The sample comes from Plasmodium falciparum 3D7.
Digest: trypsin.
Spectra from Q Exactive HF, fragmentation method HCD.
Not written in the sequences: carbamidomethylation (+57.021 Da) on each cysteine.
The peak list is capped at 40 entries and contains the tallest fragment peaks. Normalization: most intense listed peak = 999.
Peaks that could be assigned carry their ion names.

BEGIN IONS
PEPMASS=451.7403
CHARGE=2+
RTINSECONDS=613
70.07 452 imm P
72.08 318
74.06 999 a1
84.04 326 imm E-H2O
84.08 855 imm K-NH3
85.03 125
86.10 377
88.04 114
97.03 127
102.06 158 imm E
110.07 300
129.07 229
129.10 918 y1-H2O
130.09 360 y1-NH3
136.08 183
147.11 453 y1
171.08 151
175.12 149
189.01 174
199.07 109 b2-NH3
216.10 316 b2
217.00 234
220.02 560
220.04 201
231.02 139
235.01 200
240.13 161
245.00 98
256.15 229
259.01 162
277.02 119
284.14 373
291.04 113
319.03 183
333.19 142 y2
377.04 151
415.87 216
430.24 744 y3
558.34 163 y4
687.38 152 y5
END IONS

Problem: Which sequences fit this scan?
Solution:
#1 TNEKPWK (very strong)

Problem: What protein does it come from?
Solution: Thioredoxin-like mero protein (PF3D7_1104400, Q8IIV8), residues 267 to 273.